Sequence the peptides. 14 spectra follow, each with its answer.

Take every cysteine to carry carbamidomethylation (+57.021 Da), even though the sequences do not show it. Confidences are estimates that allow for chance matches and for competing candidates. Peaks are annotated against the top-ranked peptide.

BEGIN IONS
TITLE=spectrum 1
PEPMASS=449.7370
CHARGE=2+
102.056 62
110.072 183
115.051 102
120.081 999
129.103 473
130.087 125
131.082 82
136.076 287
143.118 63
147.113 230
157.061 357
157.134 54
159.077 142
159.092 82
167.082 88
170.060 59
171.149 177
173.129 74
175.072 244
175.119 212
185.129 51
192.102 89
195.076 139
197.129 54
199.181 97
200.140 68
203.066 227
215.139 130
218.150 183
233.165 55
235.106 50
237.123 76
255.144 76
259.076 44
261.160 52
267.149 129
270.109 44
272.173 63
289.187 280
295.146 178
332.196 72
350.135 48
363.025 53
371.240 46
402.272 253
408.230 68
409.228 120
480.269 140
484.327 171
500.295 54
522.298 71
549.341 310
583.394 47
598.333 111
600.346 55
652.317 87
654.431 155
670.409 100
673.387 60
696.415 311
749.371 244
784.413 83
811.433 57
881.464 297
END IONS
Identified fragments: 147.11 -> y_1+ | 218.15 -> y_2+ | 289.19 -> y_3+ | 402.27 -> y_4+ | 549.34 -> y_5+ | 696.42 -> y_6+ | 811.43 -> y_7+ | 203.07 -> b_2+ | 350.14 -> b_3+ | 129.10 -> y_1-H2O+ | 130.09 -> y_1-NH3+ | 200.14 -> y_2-H2O+ | 175.07 -> a_2+ | 332.20 -> internal FIA | 408.23 -> internal FFI | 120.08 -> imm F
Top hit: SDFFIAAK
Assignment confidence: 0.99
Calculated monoisotopic mass: 897.4596 Da; Precursor error: -0.2 ppm; Cleavages seen: 7 of 7; Taxon: Trypanosoma brucei; Order not shown by the fragments: none

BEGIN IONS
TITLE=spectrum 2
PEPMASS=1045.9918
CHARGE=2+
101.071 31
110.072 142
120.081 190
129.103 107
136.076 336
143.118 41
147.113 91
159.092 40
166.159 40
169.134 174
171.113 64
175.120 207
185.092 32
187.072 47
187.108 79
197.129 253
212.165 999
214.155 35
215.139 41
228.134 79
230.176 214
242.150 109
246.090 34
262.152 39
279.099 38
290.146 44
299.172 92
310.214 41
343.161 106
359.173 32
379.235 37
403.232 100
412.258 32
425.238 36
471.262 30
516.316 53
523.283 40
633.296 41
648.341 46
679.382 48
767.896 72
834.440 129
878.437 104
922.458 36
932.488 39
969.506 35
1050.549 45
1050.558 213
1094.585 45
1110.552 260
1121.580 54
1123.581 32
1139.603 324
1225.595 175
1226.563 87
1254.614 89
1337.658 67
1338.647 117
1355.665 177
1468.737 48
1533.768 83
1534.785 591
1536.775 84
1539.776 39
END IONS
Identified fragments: 147.11 -> y_1+ | 648.34 -> y_5+ | 834.44 -> y_7+ | 1094.59 -> y_9+ | 1254.61 -> y_10+ | 1355.67 -> y_11+ | 1468.74 -> y_12+ | 1539.78 -> y_13+ | 187.07 -> b_2+ | 129.10 -> y_1-H2O+ | 1337.66 -> y_11-H2O+ | 1338.65 -> y_11-NH3+ | 101.07 -> imm Q | 120.08 -> imm F | 136.08 -> imm Y
Top hit: GEYDSAITCFLSVQELMK
Assignment confidence: 0.99
Calculated monoisotopic mass: 2089.9700 Da; Precursor error: -0.5 ppm; Cleavages seen: 9 of 17; Taxon: Trypanosoma brucei; Order not shown by the fragments: G1-E2, Y3-S5, F10-L11, S12-V13, Q14-M17

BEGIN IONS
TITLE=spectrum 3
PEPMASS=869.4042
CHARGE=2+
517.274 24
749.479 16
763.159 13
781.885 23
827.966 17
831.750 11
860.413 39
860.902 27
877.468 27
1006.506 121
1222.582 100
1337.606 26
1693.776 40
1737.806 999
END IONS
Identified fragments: 517.27 -> y_5+ | 877.47 -> y_8+ | 1006.51 -> y_9+ | 1222.58 -> y_11+ | 1337.61 -> y_12+ | 860.90 -> p-NH3++ | 1737.81 -> p+
Top hit: VTAEDTDEGFRPTSGR
Assignment confidence: 0.90
Calculated monoisotopic mass: 1736.7966 Da; Precursor error: -1.6 ppm; Cleavages seen: 5 of 15; Taxon: Trypanosoma brucei; Order not shown by the fragments: V1-E4, T6-D7, G9-R11, P12-R16

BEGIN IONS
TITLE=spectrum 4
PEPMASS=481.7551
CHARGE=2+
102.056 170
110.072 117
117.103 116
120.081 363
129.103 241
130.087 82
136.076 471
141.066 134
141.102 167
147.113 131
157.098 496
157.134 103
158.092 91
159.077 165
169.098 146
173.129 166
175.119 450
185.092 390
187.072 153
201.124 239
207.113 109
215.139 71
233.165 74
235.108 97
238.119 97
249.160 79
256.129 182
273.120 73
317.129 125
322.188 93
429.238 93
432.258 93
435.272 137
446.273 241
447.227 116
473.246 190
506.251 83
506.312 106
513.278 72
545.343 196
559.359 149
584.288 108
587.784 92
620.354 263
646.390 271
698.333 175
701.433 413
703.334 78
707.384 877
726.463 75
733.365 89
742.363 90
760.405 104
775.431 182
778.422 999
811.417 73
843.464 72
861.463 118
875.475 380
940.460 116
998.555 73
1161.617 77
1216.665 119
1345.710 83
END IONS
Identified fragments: 175.12 -> y_1+ | 322.19 -> y_2+ | 435.27 -> y_3+ | 506.31 -> y_4+ | 620.35 -> y_5+ | 707.38 -> y_6+ | 778.42 -> y_7+ | 875.48 -> y_8+ | 185.09 -> b_2+ | 256.13 -> b_3+ | 158.09 -> y_1-NH3+ | 760.41 -> y_7-H2O+ | 429.24 -> y_8-H2O++ | 238.12 -> b_3-H2O+ | 157.10 -> a_2+ | 473.25 -> p-NH3++ | 141.07 -> internal AS-H2O | 141.10 -> internal PA-CO | 159.08 -> internal AS | 169.10 -> internal PA | 273.12 -> internal ASN | 120.08 -> imm F
Top hit: SPASNAIFR
Assignment confidence: 0.99
Calculated monoisotopic mass: 961.4981 Da; Precursor error: -2.6 ppm; Cleavages seen: 8 of 8; Taxon: Trypanosoma brucei; Order not shown by the fragments: none

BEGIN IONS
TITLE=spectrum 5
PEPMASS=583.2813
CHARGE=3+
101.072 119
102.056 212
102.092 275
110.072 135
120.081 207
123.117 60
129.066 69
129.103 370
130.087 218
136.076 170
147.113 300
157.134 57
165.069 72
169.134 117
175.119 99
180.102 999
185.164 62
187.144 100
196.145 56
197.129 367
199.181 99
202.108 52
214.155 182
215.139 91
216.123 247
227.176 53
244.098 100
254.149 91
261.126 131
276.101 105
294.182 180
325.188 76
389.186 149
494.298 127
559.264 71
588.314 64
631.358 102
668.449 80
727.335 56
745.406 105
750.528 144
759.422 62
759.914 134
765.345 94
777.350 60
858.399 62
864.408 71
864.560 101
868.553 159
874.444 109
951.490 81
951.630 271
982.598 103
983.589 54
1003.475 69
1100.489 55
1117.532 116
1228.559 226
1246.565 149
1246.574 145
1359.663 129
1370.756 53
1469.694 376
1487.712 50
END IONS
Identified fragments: 147.11 -> y_1+ | 294.18 -> y_2+ | 494.30 -> y_4+ | 631.36 -> y_5+ | 745.41 -> y_6+ | 874.44 -> y_7+ | 1003.48 -> y_8+ | 1117.53 -> y_9+ | 559.26 -> y_9++ | 1246.57 -> y_10+ | 1359.66 -> y_11+ | 1487.71 -> y_12+ | 261.13 -> b_2+ | 389.19 -> b_3+ | 129.10 -> y_1-H2O+ | 130.09 -> y_1-NH3+ | 1228.56 -> y_10-H2O+ | 1469.69 -> y_12-H2O+ | 197.13 -> b_2-CH4SO+ | 325.19 -> b_3-CH4SO+ | 101.07 -> imm Q | 102.06 -> imm E | 110.07 -> imm H | 120.08 -> imm F
Top hit: LM[+15.9949]QIENEENHSLFK
Assignment confidence: 0.99
Calculated monoisotopic mass: 1746.8247 Da; Precursor error: -1.5 ppm; Cleavages seen: 11 of 13; Taxon: Trypanosoma brucei; Order not shown by the fragments: L1-M2, S11-L12

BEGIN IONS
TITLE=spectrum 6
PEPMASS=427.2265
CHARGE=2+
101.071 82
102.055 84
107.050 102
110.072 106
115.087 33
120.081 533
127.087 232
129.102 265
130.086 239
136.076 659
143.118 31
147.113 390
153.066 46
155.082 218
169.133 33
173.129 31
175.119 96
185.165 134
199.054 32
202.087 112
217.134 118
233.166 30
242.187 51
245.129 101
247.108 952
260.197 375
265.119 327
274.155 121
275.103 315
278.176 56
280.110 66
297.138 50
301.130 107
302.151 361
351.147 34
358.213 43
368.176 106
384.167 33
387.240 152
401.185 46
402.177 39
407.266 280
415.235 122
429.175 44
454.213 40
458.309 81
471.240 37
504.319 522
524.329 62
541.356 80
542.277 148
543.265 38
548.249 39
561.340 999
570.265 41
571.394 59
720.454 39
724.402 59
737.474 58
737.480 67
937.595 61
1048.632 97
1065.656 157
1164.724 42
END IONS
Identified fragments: 147.11 -> y_1+ | 260.20 -> y_2+ | 407.27 -> y_3+ | 504.32 -> y_4+ | 561.34 -> y_5+ | 724.40 -> y_6+ | 129.10 -> y_1-H2O+ | 130.09 -> y_1-NH3+ | 242.19 -> y_2-H2O+ | 275.10 -> b_2-H2O+ | 429.18 -> b_4-H2O+ | 102.06 -> a_1+ | 265.12 -> a_2+ | 127.09 -> internal GP-CO | 155.08 -> internal GP | 217.13 -> internal PF-CO | 245.13 -> internal PF | 302.15 -> internal GPF | 358.21 -> internal PFL | 415.24 -> internal GPFL | 120.08 -> imm F | 136.08 -> imm Y
Top hit: EYGPFLK
Assignment confidence: 0.99
Calculated monoisotopic mass: 852.4382 Da; Precursor error: +0.3 ppm; Cleavages seen: 6 of 6; Taxon: Trypanosoma brucei; Order not shown by the fragments: none

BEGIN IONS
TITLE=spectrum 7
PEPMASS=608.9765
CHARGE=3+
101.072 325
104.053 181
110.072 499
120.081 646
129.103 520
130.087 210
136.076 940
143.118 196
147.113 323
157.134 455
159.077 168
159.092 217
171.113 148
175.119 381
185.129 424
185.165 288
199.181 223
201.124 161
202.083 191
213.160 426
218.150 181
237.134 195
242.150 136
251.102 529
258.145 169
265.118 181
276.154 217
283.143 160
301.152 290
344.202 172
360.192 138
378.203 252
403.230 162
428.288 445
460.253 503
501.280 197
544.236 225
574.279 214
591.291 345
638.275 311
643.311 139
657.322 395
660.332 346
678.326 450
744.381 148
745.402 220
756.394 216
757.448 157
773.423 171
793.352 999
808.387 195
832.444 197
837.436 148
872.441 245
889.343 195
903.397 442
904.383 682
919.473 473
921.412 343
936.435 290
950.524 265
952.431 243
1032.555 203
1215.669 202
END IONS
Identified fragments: 147.11 -> y_1+ | 218.15 -> y_2+ | 403.23 -> y_4+ | 460.25 -> y_5+ | 591.29 -> y_6+ | 678.33 -> y_7+ | 793.35 -> y_8+ | 921.41 -> y_9+ | 202.08 -> b_2+ | 301.15 -> b_3+ | 129.10 -> y_1-H2O+ | 130.09 -> y_1-NH3+ | 201.12 -> y_2-NH3+ | 903.40 -> y_9-H2O+ | 904.38 -> y_9-NH3+ | 283.14 -> b_3-H2O+ | 660.33 -> b_6-H2O+ | 773.42 -> b_7-H2O+ | 360.19 -> internal LTY-H2O | 378.20 -> internal LTY | 101.07 -> imm Q | 104.05 -> imm M | 136.08 -> imm Y
Top hit: NSVLTYLLQDSMGGQAK
Assignment confidence: 0.99
Calculated monoisotopic mass: 1823.9087 Da; Precursor error: -0.6 ppm; Cleavages seen: 10 of 16; Taxon: Trypanosoma brucei; Order not shown by the fragments: N1-S2, L4-L8, G14-Q15

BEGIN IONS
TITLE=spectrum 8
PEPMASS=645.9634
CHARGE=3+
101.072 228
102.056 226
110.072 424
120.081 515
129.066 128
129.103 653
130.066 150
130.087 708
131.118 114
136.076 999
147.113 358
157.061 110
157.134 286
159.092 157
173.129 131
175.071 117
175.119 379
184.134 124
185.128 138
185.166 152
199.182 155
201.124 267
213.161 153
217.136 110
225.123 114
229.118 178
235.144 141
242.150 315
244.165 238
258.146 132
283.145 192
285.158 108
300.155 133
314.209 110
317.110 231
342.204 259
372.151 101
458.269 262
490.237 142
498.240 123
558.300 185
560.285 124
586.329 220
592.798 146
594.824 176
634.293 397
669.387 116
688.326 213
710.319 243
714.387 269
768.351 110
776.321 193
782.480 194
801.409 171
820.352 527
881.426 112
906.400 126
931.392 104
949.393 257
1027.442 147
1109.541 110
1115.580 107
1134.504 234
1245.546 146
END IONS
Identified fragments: 147.11 -> y_1+ | 776.32 -> y_6+ | 1134.50 -> y_10+ | 688.33 -> y_12++ | 317.11 -> b_3+ | 129.10 -> y_1-H2O+ | 130.09 -> y_1-NH3+ | 1245.55 -> y_11-NH3+ | 175.07 -> a_2+ | 101.07 -> imm Q | 102.06 -> imm E | 110.07 -> imm H
Top hit: SDNMIIQSSALTEHM[+15.9949]DK
Assignment confidence: 0.90
Calculated monoisotopic mass: 1934.8714 Da; Precursor error: -1.6 ppm; Cleavages seen: 5 of 16; Taxon: Trypanosoma brucei; Order not shown by the fragments: S1-N3, M4-I5, I6-Q7, S8-L11, T12-D16

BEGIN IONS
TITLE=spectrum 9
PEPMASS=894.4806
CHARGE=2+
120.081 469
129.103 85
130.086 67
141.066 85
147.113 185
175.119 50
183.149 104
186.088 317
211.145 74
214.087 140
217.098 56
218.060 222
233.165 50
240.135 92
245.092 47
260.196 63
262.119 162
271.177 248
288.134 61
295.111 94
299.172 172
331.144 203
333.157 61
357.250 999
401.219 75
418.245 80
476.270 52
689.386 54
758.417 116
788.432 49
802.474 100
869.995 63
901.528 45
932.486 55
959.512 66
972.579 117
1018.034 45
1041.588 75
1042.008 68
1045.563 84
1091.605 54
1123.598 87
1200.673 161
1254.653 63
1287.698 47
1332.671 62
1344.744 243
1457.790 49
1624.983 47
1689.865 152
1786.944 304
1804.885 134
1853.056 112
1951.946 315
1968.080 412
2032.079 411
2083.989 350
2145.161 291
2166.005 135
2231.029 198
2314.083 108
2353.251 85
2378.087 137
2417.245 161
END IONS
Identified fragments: 147.11 -> y_1+ | 476.27 -> y_4+ | 689.39 -> y_6+ | 802.47 -> y_7+ | 901.53 -> y_8+ | 972.58 -> y_9+ | 1200.67 -> y_11+ | 1287.70 -> y_12+ | 1344.74 -> y_13+ | 218.06 -> b_2+ | 331.14 -> b_3+ | 129.10 -> y_1-H2O+ | 130.09 -> y_1-NH3+
Top hit: GCILGSDIAVLNVTVEK
Assignment confidence: 0.99
Calculated monoisotopic mass: 1786.9499 Da; Precursor error: -1.8 ppm; Cleavages seen: 11 of 16; Taxon: Trypanosoma brucei; Order not shown by the fragments: G1-C2, D7-I8, N12-V13, T14-E16

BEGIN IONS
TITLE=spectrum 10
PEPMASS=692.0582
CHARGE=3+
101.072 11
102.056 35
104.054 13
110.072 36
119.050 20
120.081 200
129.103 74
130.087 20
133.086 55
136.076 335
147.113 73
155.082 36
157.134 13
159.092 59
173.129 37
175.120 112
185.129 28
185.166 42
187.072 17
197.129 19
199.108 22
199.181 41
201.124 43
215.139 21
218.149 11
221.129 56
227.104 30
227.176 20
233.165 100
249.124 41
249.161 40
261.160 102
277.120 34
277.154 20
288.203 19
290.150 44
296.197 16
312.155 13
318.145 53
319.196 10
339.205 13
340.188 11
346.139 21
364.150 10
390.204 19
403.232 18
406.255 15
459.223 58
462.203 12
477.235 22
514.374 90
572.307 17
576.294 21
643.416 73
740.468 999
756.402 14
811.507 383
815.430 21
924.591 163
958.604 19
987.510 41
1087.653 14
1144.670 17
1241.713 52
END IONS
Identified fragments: 175.12 -> y_1+ | 288.20 -> y_2+ | 514.37 -> y_4+ | 643.42 -> y_5+ | 740.47 -> y_6+ | 811.51 -> y_7+ | 406.26 -> y_7++ | 924.59 -> y_8+ | 1087.65 -> y_9+ | 1144.67 -> y_10+ | 1241.71 -> y_11+ | 261.16 -> b_2+ | 390.20 -> b_3+ | 477.24 -> b_4+ | 987.51 -> b_10+ | 459.22 -> b_4-H2O+ | 572.31 -> b_5-H2O+ | 815.43 -> b_8-H2O+ | 233.17 -> a_2+ | 155.08 -> internal PG | 157.13 -> internal IA-CO | 173.13 -> internal SI-CO | 185.13 -> internal IA | 199.11 -> internal PE-CO | 199.18 -> internal IL-CO | 201.12 -> internal SI | 227.10 -> internal PE | 227.18 -> internal IL | 249.12 -> internal FE-CO | 249.16 -> internal YI-CO | 277.12 -> internal FE | 277.15 -> internal YI | 318.15 -> internal PGY | 340.19 -> internal PEI | 346.14 -> internal FES-H2O | 364.15 -> internal FES | 102.06 -> imm E | 120.08 -> imm F | 136.08 -> imm Y
Top hit: IFESIVGSPGYIAPEILLR
Assignment confidence: 0.99
Calculated monoisotopic mass: 2073.1510 Da; Precursor error: +0.8 ppm; Cleavages seen: 13 of 18; Taxon: Trypanosoma brucei; Order not shown by the fragments: I1-F2, I5-S8

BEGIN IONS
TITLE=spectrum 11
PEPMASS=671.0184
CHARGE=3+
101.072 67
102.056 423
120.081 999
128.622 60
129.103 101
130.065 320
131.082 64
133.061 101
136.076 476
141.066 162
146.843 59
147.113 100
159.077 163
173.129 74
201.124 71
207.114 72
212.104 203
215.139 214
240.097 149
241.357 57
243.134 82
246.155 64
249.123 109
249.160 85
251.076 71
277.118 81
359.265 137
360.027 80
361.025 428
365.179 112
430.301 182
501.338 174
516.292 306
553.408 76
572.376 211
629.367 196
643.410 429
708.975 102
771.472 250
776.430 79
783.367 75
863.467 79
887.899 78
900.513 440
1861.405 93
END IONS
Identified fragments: 147.11 -> y_1+ | 359.27 -> y_3+ | 430.30 -> y_4+ | 501.34 -> y_5+ | 572.38 -> y_6+ | 643.41 -> y_7+ | 771.47 -> y_8+ | 900.51 -> y_9+ | 159.08 -> b_2+ | 129.10 -> y_1-H2O+ | 141.07 -> b_2-H2O+ | 212.10 -> b_3-H2O+ | 131.08 -> a_2+ | 173.13 -> internal TV-CO | 201.12 -> internal TV | 215.14 -> internal IE-CO | 243.13 -> internal IE | 249.12 -> internal EF-CO | 277.12 -> internal EF | 101.07 -> imm Q | 102.06 -> imm E | 120.08 -> imm F | 136.08 -> imm Y
Top hit: GTAYIEFETVEQAAAAIVK
Assignment confidence: 0.99
Calculated monoisotopic mass: 2010.0310 Da; Precursor error: +1.2 ppm; Cleavages seen: 9 of 18; Taxon: Trypanosoma brucei; Order not shown by the fragments: G1-T2, A3-V10, I17-V18

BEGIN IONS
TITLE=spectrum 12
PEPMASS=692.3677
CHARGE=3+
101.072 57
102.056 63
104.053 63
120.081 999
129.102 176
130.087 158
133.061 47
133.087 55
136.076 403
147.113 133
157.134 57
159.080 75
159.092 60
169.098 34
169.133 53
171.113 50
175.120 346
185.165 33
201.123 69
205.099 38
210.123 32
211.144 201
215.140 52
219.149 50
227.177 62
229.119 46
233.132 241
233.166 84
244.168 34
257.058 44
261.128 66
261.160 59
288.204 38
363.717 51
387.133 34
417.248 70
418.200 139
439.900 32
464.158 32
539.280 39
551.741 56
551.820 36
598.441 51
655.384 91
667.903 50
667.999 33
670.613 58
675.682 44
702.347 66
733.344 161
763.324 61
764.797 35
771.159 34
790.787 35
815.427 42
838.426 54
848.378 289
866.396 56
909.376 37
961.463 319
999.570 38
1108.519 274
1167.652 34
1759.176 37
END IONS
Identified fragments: 175.12 -> y_1+ | 417.25 -> y_3+ | 733.34 -> y_6+ | 848.38 -> y_7+ | 961.46 -> y_8+ | 1108.52 -> y_9+ | 261.13 -> b_2+ | 655.38 -> b_6+ | 702.35 -> y_12-NH3++ | 233.13 -> a_2+ | 201.12 -> internal LD-CO | 211.14 -> internal LP | 227.18 -> internal LI | 229.12 -> internal LD | 233.17 -> internal IF-CO | 261.16 -> internal IF | 101.07 -> imm Q | 102.06 -> imm E | 104.05 -> imm M | 120.08 -> imm F
Top hit: M[+15.9949]LPLIAAQIFLDNSDLER
Assignment confidence: 0.90
Calculated monoisotopic mass: 2074.0769 Da; Precursor error: +2.1 ppm; Cleavages seen: 8 of 17; Taxon: Trypanosoma brucei; Order not shown by the fragments: M1-L2, P3-A6, A7-I9, N13-D15, L16-E17

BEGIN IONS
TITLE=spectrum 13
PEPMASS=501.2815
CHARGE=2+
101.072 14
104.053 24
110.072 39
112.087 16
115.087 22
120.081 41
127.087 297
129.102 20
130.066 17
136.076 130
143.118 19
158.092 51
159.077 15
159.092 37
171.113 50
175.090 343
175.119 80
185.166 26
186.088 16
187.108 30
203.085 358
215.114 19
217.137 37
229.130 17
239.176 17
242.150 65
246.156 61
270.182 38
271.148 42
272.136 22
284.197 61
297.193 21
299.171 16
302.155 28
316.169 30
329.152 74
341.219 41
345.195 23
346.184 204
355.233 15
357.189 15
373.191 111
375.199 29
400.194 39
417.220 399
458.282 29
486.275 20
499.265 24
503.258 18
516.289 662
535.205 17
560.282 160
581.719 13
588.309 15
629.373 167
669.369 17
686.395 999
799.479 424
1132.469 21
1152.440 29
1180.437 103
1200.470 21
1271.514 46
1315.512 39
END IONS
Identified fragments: 175.12 -> y_1+ | 346.18 -> y_4+ | 417.22 -> y_5+ | 516.29 -> y_6+ | 629.37 -> y_7+ | 686.40 -> y_8+ | 799.48 -> y_9+ | 203.09 -> b_2+ | 316.17 -> b_3+ | 373.19 -> b_4+ | 486.28 -> b_5+ | 158.09 -> y_1-NH3+ | 215.11 -> y_2-NH3+ | 272.14 -> y_3-NH3+ | 400.19 -> y_5-NH3+ | 499.27 -> y_6-NH3+ | 669.37 -> y_8-NH3+ | 175.09 -> a_2+ | 345.20 -> a_4+ | 458.28 -> a_5+ | 143.12 -> internal IG-CO | 171.11 -> internal IG | 186.09 -> internal AGG | 270.18 -> internal GIV | 284.20 -> internal IGI | 302.16 -> internal MIG | 341.22 -> internal GIVA | 104.05 -> imm M | 112.09 -> imm R-NH3
Top hit: AMIGIVAGGGR
Assignment confidence: 0.99
Calculated monoisotopic mass: 1000.5488 Da; Precursor error: -0.3 ppm; Cleavages seen: 7 of 10; Taxon: Trypanosoma brucei; Order not shown by the fragments: A1-M2

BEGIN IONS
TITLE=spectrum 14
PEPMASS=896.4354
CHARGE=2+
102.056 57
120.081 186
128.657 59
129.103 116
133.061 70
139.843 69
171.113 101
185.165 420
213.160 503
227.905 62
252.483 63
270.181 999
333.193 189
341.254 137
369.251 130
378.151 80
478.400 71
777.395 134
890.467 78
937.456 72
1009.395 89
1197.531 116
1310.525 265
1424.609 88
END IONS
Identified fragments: 333.19 -> y_2+ | 1009.40 -> y_8+ | 1310.53 -> y_11+ | 213.16 -> b_2+ | 270.18 -> b_3+ | 369.25 -> b_4+ | 129.10 -> y_1-H2O+ | 185.17 -> a_2+ | 341.25 -> a_4+ | 171.11 -> internal LG | 102.06 -> imm E
Top hit: VLGVLGMIDEGEMDWK
Assignment confidence: 0.90
Calculated monoisotopic mass: 1790.8583 Da; Precursor error: -1.1 ppm; Cleavages seen: 6 of 15; Taxon: Trypanosoma brucei; Order not shown by the fragments: V1-L2, G6-I8, D9-D14, W15-K16

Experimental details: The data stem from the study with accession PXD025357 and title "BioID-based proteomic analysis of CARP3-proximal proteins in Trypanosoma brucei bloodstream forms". The biological source of the sample is Trypanosoma brucei. Proteolytic enzyme: trypsin. Spectra were acquired on Q Exactive. Peaks come from MaxQuant's processed lists, in which most multiply charged fragments are given as 1+.